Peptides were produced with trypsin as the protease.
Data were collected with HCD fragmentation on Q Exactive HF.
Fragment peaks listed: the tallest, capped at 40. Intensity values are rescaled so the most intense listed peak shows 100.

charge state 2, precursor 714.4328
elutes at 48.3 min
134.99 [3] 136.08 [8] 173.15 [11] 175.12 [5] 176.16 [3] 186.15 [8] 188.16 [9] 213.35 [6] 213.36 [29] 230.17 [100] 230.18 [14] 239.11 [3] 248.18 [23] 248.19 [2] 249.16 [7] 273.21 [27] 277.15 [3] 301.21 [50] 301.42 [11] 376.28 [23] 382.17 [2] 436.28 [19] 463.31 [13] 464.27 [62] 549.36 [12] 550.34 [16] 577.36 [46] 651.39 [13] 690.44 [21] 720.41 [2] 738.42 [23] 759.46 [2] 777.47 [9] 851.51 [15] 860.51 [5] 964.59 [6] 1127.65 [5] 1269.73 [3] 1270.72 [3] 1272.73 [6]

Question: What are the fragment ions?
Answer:
y1 +K[TMT6plex]: 376.28
y2 +S: 463.31
y3 +S: 550.34
y4 +T: 651.39
y5 +S: 738.42
y6 +L: 851.51
y7 +L: 964.59
y8 +Y: 1127.65
b1 +[TMT6plex]-A: 301.21
b2 +Y: 464.27
b3 +L: 577.36
b4 +L: 690.44
b5 +S: 777.47
y5-H2O: 720.41
b5-H2O: 759.46
b6-H2O: 860.51
a1: 273.21
a2: 436.28
a3: 549.36
int(YL-CO): 249.16
int(YL): 277.15
imm(Y): 136.08
tag ion: 230.17

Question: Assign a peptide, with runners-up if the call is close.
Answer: [TMT6plex]-AYLLSTSSK[TMT6plex]
How sure: 0.99

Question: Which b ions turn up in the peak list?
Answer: b1, b2, b3, b4 and b5.

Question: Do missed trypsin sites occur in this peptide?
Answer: No, none.